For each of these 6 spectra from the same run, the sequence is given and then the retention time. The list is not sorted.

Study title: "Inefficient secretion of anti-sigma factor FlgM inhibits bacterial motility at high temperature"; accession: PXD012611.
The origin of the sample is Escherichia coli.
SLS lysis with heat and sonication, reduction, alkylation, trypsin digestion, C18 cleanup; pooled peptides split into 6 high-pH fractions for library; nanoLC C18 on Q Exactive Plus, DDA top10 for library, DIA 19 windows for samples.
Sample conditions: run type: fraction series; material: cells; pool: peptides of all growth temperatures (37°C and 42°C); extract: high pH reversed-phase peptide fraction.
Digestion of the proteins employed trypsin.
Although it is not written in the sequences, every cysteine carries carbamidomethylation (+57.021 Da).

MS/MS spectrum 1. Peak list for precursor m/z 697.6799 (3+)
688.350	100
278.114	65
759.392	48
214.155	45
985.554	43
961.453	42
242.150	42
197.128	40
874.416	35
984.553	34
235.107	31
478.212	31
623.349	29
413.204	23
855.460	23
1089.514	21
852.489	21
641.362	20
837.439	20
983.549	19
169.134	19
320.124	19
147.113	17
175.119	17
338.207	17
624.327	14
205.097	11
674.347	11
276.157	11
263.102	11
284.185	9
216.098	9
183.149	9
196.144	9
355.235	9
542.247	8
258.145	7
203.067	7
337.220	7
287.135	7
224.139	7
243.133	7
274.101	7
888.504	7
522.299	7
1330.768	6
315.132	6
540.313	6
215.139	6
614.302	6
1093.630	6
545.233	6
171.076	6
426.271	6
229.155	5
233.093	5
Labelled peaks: 147.113 (y1), 203.067 (int(SD)), 205.097 (int(FG)), 214.155 (a2), 216.098 (int(NT)), 224.139 (b2-H2O), 235.107 (int(DF-CO)), 242.150 (b2), 258.145 (y2-H2O), 263.102 (int(DF)), 274.101 (int(ASD)), 276.157 (y2), 287.135 (int(ANT)), 320.124 (int(DFG)), 337.220 (b3-H2O), 338.207 (b3-NH3), 355.235 (b3), 413.204 (int(PLSD)), 426.271 (b4), 478.212 (y4), 522.299 (b5-H2O), 540.313 (b5), 542.247 (int(PLSDE)), 623.349 (b6-H2O), 624.327 (b6-NH3), 641.362 (b6), 688.350 (y6), 759.392 (y7), 837.439 (b8-H2O), 855.460 (b8), 874.416 (y8), 961.453 (y9), 1089.514 (y11)
Shortlist:
1. QIIANTVDFGASDAPLSDEK: secure
tR = 57.6 min

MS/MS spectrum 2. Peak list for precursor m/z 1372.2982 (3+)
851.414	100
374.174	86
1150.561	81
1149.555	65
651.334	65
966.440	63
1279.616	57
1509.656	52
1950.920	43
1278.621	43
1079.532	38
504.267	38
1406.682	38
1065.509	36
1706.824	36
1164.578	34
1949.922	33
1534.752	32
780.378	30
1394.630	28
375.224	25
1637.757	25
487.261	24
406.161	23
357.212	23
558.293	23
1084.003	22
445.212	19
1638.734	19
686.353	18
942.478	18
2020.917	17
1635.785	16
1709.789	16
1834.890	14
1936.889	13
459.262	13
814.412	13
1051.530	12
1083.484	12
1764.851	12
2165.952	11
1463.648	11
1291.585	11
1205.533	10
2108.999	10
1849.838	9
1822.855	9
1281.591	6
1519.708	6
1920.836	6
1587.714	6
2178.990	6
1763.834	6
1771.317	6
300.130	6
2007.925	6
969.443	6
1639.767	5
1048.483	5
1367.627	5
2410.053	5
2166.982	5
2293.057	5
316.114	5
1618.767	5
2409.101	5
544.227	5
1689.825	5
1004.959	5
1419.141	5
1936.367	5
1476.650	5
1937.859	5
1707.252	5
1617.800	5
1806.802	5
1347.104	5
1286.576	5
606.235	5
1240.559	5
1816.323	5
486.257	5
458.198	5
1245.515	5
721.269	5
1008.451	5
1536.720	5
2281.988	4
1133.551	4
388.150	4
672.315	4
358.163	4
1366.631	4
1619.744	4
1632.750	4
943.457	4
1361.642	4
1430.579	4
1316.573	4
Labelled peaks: 300.130 (int(ANN)), 316.114 (int(DAE)), 357.212 (y3-H2O), 358.163 (int(EEV)), 374.174 (b3), 375.224 (y3), 388.150 (int(EFE-H2O)), 406.161 (int(EFE)), 445.212 (int(MEIA)), 459.262 (a4), 486.257 (y4-H2O), 487.261 (b4), 504.267 (y4), 558.293 (b5), 651.334 (y5), 686.353 (b6), 780.378 (y6), 814.412 (b7), 851.414 (y7), 942.478 (b8), 966.440 (y8), 1048.483 (y9-NH3), 1051.530 (a9), 1065.509 (y9), 1079.532 (b9), 1083.484 (y20++), 1133.551 (b10-NH3), 1150.561 (b10), 1164.578 (y10), 1240.559 (y24++), 1278.621 (b11), 1279.616 (y11), 1366.631 (precursor-NH3+++), 1394.630 (y12), 1406.682 (b12), 1419.141 (y27++), 1509.656 (y13), 1534.752 (b13), 1617.800 (b14-H2O), 1618.767 (b14-NH3), 1619.744 (y14-H2O), 1632.750 (b31++), 1635.785 (b14), 1637.757 (y14), 1689.825 (b15-NH3), 1706.824 (b15), 1763.834 (b16), 1764.851 (b16 M+1), 1822.855 (y16), 1834.890 (b17), 1936.889 (y17), 1949.922 (b18), 1950.920 (b18 M+1), 2007.925 (y18), 2165.952 (y20), 2178.990 (b21), 2293.057 (b22), 2409.101 (y23)
Shortlist:
1. LMEIAQQQHAQQQTAGADASANNAKDDDVVDAEFEEVK: secure
tR = 48.5 min

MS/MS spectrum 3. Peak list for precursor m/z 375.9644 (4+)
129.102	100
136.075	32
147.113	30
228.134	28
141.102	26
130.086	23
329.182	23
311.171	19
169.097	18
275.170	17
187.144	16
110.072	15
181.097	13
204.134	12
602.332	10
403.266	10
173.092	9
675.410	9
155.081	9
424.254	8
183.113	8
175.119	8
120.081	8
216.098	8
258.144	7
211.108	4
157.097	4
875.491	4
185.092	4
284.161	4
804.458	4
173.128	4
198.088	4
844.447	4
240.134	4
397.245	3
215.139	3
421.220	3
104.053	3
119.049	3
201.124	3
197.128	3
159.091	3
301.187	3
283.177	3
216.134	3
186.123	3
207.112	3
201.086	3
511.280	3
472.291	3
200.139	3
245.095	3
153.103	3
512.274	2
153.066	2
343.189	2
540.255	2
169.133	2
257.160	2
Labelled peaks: 129.102 (y1-H2O), 130.086 (y1-NH3), 147.113 (y1), 186.123 (y2-H2O), 200.139 (a2), 204.134 (y2), 211.108 (b2-NH3), 228.134 (b2), 257.160 (y3-H2O), 258.144 (y3-NH3), 275.170 (y3), 301.187 (a3), 311.171 (b3-H2O), 329.182 (b3), 403.266 (y4), 424.254 (b4-H2O), 512.274 (b5-NH3), 675.410 (y7), 804.458 (y8), 875.491 (y9)
Shortlist:
1. LNTLSPAEGSKKAGK: secure
tR = 14.4 min

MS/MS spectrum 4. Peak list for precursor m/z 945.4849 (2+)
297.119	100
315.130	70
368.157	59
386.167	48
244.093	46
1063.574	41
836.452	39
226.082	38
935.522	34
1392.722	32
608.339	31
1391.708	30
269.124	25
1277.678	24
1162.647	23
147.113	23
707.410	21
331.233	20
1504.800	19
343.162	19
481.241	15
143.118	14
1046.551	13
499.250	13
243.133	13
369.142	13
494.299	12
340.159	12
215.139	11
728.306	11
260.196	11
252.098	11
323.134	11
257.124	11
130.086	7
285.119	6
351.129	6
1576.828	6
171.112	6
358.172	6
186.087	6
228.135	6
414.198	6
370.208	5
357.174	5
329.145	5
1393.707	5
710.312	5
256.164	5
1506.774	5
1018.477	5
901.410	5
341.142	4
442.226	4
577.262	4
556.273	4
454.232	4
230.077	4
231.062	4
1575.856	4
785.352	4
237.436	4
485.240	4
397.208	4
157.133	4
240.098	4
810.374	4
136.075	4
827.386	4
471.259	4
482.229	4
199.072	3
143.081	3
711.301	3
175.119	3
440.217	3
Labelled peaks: 130.086 (y1-NH3), 136.075 (Y immonium), 143.081 (int(AA)), 147.113 (y1), 186.087 (int(NA)), 226.082 (b2-H2O), 228.135 (int(LN)), 230.077 (int(ND)), 244.093 (b2), 256.164 (int(AAL)), 257.124 (int(NAA)), 260.196 (y2), 297.119 (b3-H2O), 315.130 (b3), 329.145 (int(NDV)), 331.233 (y3), 343.162 (int(LND)), 357.174 (int(QVE)), 358.172 (a4), 368.157 (b4-H2O), 369.142 (b4-NH3), 370.208 (int(NAAL)), 386.167 (b4), 414.198 (int(ALND)), 442.226 (int(LNDV)), 471.259 (a5), 481.241 (b5-H2O), 482.229 (b5-NH3), 494.299 (y4), 499.250 (b5), 608.339 (y5), 707.410 (y6), 710.312 (b7-H2O), 711.301 (b7-NH3), 827.386 (b8), 836.452 (y7), 935.522 (y8), 1046.551 (y9-NH3), 1063.574 (y9), 1162.647 (y10), 1277.678 (y11), 1391.708 (y12), 1392.722 (y12 M+1), 1504.800 (y13)
Shortlist:
1. ENAALNDVQVEVNYAIK: secure
tR = 61.9 min

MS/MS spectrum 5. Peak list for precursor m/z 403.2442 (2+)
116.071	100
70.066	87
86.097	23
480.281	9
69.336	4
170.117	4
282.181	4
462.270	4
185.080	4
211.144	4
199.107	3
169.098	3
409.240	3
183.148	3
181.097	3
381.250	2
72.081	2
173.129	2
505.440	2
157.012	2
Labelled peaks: 70.066 (P immonium), 86.097 (L/I immonium), 116.071 (y1), 169.098 (b2), 181.097 (int(PT-H2O)), 199.107 (int(PT)), 211.144 (y2-H2O), 282.181 (b3), 409.240 (y4-H2O), 462.270 (b5-H2O), 480.281 (b5)
Shortlist:
1. APLPTPLP: secure
tR = 60.3 min

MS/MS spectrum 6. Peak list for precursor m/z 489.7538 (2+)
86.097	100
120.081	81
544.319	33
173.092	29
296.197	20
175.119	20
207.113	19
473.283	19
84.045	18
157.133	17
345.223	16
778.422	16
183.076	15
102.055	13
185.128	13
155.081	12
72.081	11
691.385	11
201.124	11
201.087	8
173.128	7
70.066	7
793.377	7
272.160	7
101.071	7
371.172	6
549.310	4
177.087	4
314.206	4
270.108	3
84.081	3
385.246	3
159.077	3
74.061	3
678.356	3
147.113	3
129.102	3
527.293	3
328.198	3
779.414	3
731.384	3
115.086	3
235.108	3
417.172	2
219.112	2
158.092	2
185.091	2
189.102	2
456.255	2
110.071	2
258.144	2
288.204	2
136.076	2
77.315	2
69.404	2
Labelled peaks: 84.045 (E-H2O immonium), 86.097 (L/I immonium), 101.071 (Q immonium), 102.055 (a1), 120.081 (F immonium), 158.092 (y1-NH3), 159.077 (int(AS)), 173.092 (a2), 175.119 (y1), 183.076 (b2-H2O), 201.087 (b2), 207.113 (int(SF-CO)), 219.112 (int(FA)), 235.108 (int(SF)), 270.108 (b3-H2O), 288.204 (y2), 328.198 (y3-NH3), 345.223 (y3), 417.172 (b4-H2O), 456.255 (y4-NH3), 473.283 (y4), 527.293 (y5-NH3), 544.319 (y5), 691.385 (y6), 778.422 (y7)
Shortlist:
1. EASFAQGLR: secure
tR = 29.9 min